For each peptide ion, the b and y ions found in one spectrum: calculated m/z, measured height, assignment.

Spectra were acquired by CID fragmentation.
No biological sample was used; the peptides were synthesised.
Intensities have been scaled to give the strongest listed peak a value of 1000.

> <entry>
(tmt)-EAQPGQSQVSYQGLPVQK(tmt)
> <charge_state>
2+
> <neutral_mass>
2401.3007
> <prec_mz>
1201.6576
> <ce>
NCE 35
Ion m/z	norm. int.	annotation
359.213	50	b_1
376.276	90	y_1
430.250	90	b_2
504.334	100	y_2
558.308	420	b_3
603.403	10	y_3
655.361	10	b_4
700.456	1000	y_4
712.383	50	b_5
813.540	100	y_5
840.441	90	b_6
870.561	250	y_6
923.007	120	y_15++
927.473	60	b_7
998.620	110	y_7
1055.532	110	b_8
1154.600	200	b_9
1161.683	100	y_8
1241.632	120	b_10
1248.715	230	y_9
1347.783	110	y_10
1404.696	90	b_11
1475.842	50	y_11
1532.754	230	b_12
1562.874	130	y_12
1589.776	100	b_13
1690.932	20	y_13
1702.860	650	b_14
1845.007	420	y_15
1898.981	70	b_16
1973.065	20	y_16

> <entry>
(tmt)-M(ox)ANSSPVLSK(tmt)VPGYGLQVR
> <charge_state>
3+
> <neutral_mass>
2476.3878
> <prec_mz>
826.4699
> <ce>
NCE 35
Ion m/z	norm. int.	annotation
745.426	400	b_10++
794.960	800	b_11++
871.530	200	y_14++
889.489	1000	y_8
1051.102	400	y_18++

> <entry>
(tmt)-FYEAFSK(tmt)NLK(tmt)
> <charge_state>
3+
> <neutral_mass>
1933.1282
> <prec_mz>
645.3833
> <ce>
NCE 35
Ion m/z	norm. int.	annotation
376.276	250	y_1
377.239	250	b_1
480.834	70	y_4++
489.360	130	y_2
524.350	220	y_5++
540.302	140	b_2
597.884	230	y_6++
603.403	260	y_3
633.403	730	y_7++
666.374	180	b_7++
669.345	290	b_3
697.924	270	y_8++
723.395	360	b_8++
740.382	120	b_4
779.937	1000	b_9++
887.450	110	b_5
960.661	20	y_4
974.482	40	b_6
1047.693	30	y_5
1194.761	20	y_6

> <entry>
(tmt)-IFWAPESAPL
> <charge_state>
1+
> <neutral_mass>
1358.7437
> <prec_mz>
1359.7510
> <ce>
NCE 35
Ion m/z	norm. int.	annotation
490.323	100	b_2
613.319	30	y_6
676.402	280	b_3
747.439	710	b_4
844.492	10	b_5
973.534	160	b_6
1017.504	10	y_9
1060.567	330	b_7
1131.604	1000	b_8
1228.656	20	b_9

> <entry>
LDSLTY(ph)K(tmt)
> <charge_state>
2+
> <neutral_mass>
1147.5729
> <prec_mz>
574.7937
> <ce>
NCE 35
Ion m/z	norm. int.	annotation
229.118	60	b_2
316.150	140	b_3
376.276	570	y_1
417.222	300	y_4++
429.234	70	b_4
460.738	440	y_5++
518.252	90	y_6++
530.282	170	b_5
619.305	570	y_2
720.353	1000	y_3
773.312	60	b_6
833.437	90	y_4
920.469	60	y_5

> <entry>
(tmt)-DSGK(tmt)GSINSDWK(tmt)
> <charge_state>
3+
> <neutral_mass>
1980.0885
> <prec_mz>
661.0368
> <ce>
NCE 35
Ion m/z	norm. int.	annotation
345.197	80	b_1
376.276	60	y_1
423.758	30	b_4++
432.229	10	b_2
452.269	30	b_5++
496.274	110	y_6++
552.327	80	b_7++
562.355	580	y_2
609.348	210	b_8++
652.864	20	b_9++
677.382	30	y_3
710.378	1000	b_10++
746.930	10	y_9++
764.414	70	y_4
775.441	40	y_10++
803.417	50	b_11++
818.957	250	y_11++
878.457	90	y_5
903.530	130	b_5
991.541	30	y_6
1135.594	20	y_8
1419.748	20	b_10

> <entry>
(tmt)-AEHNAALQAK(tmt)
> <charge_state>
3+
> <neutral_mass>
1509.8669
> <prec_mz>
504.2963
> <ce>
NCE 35
Ion m/z	norm. int.	annotation
188.642	15	y_1++
284.158	15	b_3++
288.189	104	y_3++
341.180	164	b_4++
344.731	75	y_4++
376.276	851	y_1
376.698	522	b_5++
412.217	1000	b_6++
415.768	15	y_6++
430.250	45	b_2
447.313	597	y_2
468.759	896	b_7++
472.790	134	y_7++
532.788	716	b_8++
541.319	15	y_8++
567.309	269	b_3
568.307	418	b_9++
575.371	522	y_3
681.352	30	b_4
688.456	239	y_4
752.389	30	b_5
759.493	119	y_5
823.426	75	b_6
830.530	15	y_6
936.510	60	b_7

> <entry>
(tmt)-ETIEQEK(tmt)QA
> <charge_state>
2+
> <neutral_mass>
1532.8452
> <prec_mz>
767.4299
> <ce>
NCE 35
Ion m/z	norm. int.	annotation
359.213	200	b_1
416.740	50	y_5++
460.260	230	b_2
481.261	20	y_6++
537.803	10	y_7++
573.345	150	b_3
575.371	330	y_3
588.327	30	y_8++
658.877	620	b_7++
702.387	390	b_4
704.414	160	y_4
722.906	1000	b_8++
830.446	140	b_5
832.473	320	y_5
959.488	310	b_6
961.515	340	y_6
1074.599	140	y_7
1175.647	330	y_8
1316.746	10	b_7

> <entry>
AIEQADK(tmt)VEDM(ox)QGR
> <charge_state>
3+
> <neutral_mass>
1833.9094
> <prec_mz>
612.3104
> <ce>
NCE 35
Ion m/z	norm. int.	annotation
185.128	26	b_2
314.171	51	b_3
360.199	51	y_3
376.156	77	y_6++
425.690	128	y_7++
442.230	128	b_4
493.279	333	b_7++
507.234	128	y_4
513.267	128	b_5
542.814	1000	b_8++
604.319	205	y_8++
607.335	26	b_9++
622.261	231	y_5
628.294	51	b_6
661.832	539	y_9++
664.848	51	b_10++
697.351	461	y_10++
738.366	26	b_11++
751.304	667	y_6
761.380	333	y_11++
802.395	51	b_12++
825.901	692	y_12++
830.906	51	b_13++
850.372	231	y_7

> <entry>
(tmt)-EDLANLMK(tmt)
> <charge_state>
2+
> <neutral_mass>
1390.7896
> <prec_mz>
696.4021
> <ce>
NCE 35
Ion m/z	norm. int.	annotation
359.213	170	b_1
376.276	300	y_1
474.240	1000	b_2
507.316	330	y_2
587.324	270	b_3
620.400	190	y_3
658.361	280	b_4
734.443	310	y_4
772.404	290	b_5
805.480	360	y_5
885.488	300	b_6
918.564	720	y_6
1016.528	230	b_7
1033.591	210	y_7